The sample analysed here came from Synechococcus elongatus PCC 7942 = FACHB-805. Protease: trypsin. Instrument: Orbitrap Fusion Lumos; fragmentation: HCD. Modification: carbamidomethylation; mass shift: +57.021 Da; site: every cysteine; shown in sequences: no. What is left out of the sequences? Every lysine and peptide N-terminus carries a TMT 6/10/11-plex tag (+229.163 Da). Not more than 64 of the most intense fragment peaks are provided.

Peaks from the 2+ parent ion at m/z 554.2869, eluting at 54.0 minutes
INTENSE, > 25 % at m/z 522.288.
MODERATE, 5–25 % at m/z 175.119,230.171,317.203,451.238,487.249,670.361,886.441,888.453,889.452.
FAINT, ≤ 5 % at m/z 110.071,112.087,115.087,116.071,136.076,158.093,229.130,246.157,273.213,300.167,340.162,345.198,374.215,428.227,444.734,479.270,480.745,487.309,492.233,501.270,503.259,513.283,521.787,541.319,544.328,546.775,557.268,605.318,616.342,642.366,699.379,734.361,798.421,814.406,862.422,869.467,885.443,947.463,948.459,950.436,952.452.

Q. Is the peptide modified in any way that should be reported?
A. Yep: oxidation on M2.

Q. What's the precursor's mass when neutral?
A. It is 1106.559 Da, since (m/z − 1.00728) × 2 gives that value.

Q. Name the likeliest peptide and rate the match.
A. DM(ox)LEQAR (confidence 0.99)

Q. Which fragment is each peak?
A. {"112.087": "R-NH3 immonium", "158.093": "y1-NH3", "175.119": "y1", "229.130": "y2-NH3", "230.171": "tag ion", "246.157": "y2", "317.203": "a1", "345.198": "b1", "374.215": "y3", "492.233": "b2", "503.259": "y4", "522.288": "p-CH4SO++", "541.319": "b3-CH4SO", "605.318": "b3", "616.342": "y5", "670.361": "b4-CH4SO", "699.379": "y6-CH4SO", "734.361": "b4", "798.421": "b5-CH4SO", "862.422": "b5", "869.467": "b6-CH4SO"}

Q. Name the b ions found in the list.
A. b1, b2, b3, b4 and b5.

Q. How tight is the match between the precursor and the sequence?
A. Against the calculated m/z of 554.2869, the error is 0.0 ppm.

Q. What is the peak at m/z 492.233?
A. The ion b2 gives the peak at m/z 492.233; it corresponds to the first 2 residues (DM), charge 1+.

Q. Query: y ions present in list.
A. y1, y2, y3, y4 and y5.